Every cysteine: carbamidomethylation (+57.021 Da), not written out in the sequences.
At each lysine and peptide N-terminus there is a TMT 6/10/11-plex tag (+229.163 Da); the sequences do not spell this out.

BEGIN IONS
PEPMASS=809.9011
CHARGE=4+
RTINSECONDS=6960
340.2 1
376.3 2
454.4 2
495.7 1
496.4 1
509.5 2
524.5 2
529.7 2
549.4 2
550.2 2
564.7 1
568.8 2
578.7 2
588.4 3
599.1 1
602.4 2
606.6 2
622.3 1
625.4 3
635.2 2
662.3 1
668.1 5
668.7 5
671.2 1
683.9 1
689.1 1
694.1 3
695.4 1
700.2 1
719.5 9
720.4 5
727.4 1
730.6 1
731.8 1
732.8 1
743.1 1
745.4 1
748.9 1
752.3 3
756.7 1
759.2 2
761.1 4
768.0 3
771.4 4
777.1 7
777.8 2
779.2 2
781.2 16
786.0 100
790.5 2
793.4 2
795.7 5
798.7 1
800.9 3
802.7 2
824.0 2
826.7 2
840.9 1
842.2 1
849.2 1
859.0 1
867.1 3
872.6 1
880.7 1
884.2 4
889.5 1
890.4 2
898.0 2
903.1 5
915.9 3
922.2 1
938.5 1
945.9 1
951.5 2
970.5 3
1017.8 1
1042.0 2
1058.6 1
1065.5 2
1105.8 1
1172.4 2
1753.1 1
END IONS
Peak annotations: 951.5 y15(2+), 606.6 b3, 719.5 b4, 625.4 y9-H3PO4(2+), 694.1 y10-H3PO4(2+), 549.4 y13-H3PO4(3+), 867.1 y14-H3PO4(2+), 1065.5 b18-H3PO4(2+), 720.4 b4+i
Sequence: VYNIPLENYASGSDHLGS(ph)HERPDK
Posterior probability: 95%
Could also be: n/a
Elemental formula: C133[13C]8H217N36[15N]2O47P
Monoisotopic mass: 3235.5705 Da
Intensity explained: 11%
Taxon: Mus musculus
Residues whose order the peaks leave open: V1-N3, P5-Y9, A10-K24

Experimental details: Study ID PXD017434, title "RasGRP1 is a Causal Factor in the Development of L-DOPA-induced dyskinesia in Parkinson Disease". The material is from Mus musculus. The sample: material: striatum; treatment: L-DOPA; extract: phosphopeptide enrichment (Fe-NTA). The peptides come from proteins digested with trypsin. Data were collected with CID fragmentation on Orbitrap Fusion. Fragment m/z values are accurate only to about 0.5.